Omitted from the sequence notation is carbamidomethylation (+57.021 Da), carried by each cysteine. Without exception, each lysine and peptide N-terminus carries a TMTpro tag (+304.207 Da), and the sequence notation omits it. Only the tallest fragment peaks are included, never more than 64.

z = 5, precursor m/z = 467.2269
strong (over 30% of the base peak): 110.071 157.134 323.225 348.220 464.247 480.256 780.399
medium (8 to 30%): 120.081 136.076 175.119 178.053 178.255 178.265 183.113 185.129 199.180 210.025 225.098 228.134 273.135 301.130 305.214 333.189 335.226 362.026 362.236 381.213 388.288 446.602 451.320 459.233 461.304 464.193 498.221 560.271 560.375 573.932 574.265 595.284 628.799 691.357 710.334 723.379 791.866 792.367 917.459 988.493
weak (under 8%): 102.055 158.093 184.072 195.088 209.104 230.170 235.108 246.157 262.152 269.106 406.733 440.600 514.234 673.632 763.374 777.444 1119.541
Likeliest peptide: GVVHDDMECSHYM[+15.9949]K, high; or GVVHDDM[+15.9949]ECSHYMK, very low
These differ only in where the modification sits.
Mods: oxidation on M13; Molecular formula: C86[13C]14H156N22[15N]4O31S3; Intensity explained: 24%; Source protein: Methionine aminopeptidase 2 (Metap2, O08663)
Ion assignments (best match):
451.32	y1
381.21	y3²⁺
362.24	b1
461.30	b2
560.38	b3
406.73	b5²⁺
464.25	b6²⁺
102.06	imm E
110.07	imm H
136.08	imm Y
305.21	tag ion

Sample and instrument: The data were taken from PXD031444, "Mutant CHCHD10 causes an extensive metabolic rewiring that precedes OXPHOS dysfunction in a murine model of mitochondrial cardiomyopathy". Sample organism: Mus musculus. Sample conditions: material: heart. The enzyme used for digestion was trypsin. Which instrument and fragmentation? Orbitrap Fusion Lumos and HCD.